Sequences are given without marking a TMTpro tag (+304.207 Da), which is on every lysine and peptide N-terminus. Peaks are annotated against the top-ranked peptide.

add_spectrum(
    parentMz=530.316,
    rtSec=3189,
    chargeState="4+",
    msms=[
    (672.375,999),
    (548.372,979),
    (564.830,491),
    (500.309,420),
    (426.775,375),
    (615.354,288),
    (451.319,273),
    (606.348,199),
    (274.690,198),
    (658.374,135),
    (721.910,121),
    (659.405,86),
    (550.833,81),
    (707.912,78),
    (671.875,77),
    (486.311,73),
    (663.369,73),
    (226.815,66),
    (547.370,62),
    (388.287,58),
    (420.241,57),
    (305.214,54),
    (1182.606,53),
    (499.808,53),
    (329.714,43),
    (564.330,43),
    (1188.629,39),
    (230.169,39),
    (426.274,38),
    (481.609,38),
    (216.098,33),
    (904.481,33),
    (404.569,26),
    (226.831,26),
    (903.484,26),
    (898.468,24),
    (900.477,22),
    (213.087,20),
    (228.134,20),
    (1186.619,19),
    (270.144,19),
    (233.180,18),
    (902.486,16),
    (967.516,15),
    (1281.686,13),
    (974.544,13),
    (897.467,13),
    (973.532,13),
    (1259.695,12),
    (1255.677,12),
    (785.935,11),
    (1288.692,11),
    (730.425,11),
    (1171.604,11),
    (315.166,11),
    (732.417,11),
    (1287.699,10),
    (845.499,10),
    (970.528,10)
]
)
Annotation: 672.38 -> b6++, 548.37 -> y2+, 564.83 -> b4++, 500.31 -> b3++, 426.78 -> b2++, 615.35 -> b5++, 451.32 -> y1+, 606.35 -> b5-H2O++, 274.69 -> y2++, 721.91 -> b7++, 659.41 -> y3-NH3+, 663.37 -> b6-H2O++, 420.24 -> b1+, 305.21 -> intact tag, 216.10 -> TN internal, 228.13 -> VQ internal, 785.94 -> b8++, 315.17 -> TNV internal
Best hit: DKFETNVQPK (0.99)
Elemental formula: C77[13C]21H159N17[15N]6O27; Calculated monoisotopic mass: 2117.2302 Da; Share of listed intensity explained: 77%; Organism: Bdellovibrio bacteriovorus

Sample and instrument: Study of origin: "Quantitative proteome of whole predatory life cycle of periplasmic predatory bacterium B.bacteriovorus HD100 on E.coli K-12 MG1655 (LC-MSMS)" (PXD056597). The specimen is from Bdellovibrio bacteriovorus HD100. Sample details: strain: HD100 and K-12 MG1655; material: cell pellet; genotype: wild type; medium: Ca/HEPES buffer. Digest: trypsin. The peptides were measured on Orbitrap Fusion Lumos.